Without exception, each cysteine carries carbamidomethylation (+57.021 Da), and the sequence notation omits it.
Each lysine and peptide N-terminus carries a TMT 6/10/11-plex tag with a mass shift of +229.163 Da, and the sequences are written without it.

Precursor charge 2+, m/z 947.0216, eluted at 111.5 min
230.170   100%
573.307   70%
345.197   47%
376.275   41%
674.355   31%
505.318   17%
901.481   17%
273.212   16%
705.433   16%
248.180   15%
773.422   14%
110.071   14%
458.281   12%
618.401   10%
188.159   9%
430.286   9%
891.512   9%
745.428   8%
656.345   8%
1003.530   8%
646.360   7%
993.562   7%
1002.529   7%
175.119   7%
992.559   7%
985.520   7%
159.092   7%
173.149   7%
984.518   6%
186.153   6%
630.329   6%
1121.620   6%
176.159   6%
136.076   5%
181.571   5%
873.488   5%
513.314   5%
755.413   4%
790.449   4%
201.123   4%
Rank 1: DLDTVQTWSLEK, probability 99%
Modifications: only the fixed ones
Precursor error: -0.5 ppm
Bond coverage: 11 of 11
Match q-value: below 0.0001
Species: Mus musculus
Observed mass: 1892.029 Da
Order taken from the database: none
Ion assignments:
m/z 230.170: whole tag
m/z 573.307: b3
m/z 345.197: b1
m/z 376.275: y1
m/z 674.355: b4
m/z 505.318: y2
m/z 901.481: b6
m/z 705.433: y4
m/z 773.422: b5
m/z 458.281: b2
m/z 618.401: y3
m/z 430.286: a2
m/z 891.512: y5
m/z 745.428: a5
m/z 656.345: b4-18
m/z 1003.530: b7 iso1
m/z 646.360: a4
m/z 993.562: y6 iso1
m/z 1002.529: b7
m/z 992.559: y6
m/z 985.520: b7-18 iso1
m/z 159.092: imm(W)
m/z 984.518: b7-18
m/z 873.488: a6
m/z 755.413: b5-18
m/z 201.123: int. TV

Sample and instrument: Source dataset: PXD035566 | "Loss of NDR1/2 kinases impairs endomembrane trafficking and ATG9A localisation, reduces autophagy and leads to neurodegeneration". The origin of the sample is Mus musculus. Sample conditions: strain: C57BL/6J background; material: hippocampus; time: postnatal day 20; extract: total proteome (phospho-enrichment flow-through), high-pH reversed-phase fraction; tmt mix: 5 control and 5 Ndr1/2 double knockout hippocampi; fraction: high-pH fraction 4. Cleavage enzyme: trypsin. Instrument = Orbitrap Eclipse; fragmentation = HCD.